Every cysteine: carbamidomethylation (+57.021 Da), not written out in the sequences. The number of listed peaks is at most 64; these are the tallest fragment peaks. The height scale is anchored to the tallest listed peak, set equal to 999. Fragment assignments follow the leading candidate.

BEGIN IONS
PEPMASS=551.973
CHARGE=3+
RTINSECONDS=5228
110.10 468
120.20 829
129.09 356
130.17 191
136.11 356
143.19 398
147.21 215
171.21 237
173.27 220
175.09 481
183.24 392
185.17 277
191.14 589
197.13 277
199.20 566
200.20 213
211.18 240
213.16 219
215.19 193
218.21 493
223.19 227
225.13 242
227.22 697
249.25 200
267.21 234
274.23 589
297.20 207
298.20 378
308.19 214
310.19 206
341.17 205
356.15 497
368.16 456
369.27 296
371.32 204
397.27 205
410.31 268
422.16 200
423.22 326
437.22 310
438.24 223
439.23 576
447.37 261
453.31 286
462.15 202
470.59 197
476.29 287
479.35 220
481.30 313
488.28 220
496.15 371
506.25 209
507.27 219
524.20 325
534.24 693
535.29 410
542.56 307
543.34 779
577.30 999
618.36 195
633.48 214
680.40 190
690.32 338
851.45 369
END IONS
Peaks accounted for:
| m/z | ion |
|---|---|
| 120.20 | immonium F |
| 543.34 | y5 |
| 191.14 | a2 |
| 218.21 | y2 |
| 110.10 | immonium H |
| 129.09 | y1-H2O |
| 147.21 | y1 |
| 397.27 | y7 2+ |
| 680.40 | y6 |
Peptide call: AFPEAVVFIHPLDAK
Confidence: 0.99
Next best: none close
PTMs: none | Chemical formula: C80H120N18O20 | Theoretical neutral mass: 1652.8926 Da | Cleavages seen: 5 of 14 | Order not fixed by the main ion series: A1-F8, P11-D13

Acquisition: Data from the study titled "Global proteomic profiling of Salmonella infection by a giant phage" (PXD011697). Sample species: Salmonella phage SPN3US. Sample details: material: cells; medium: M9CA medium with glucose. The protease here was trypsin. Which instrument? Orbitrap Fusion Lumos. MS2 resolution: low (0.5 m/z tolerance).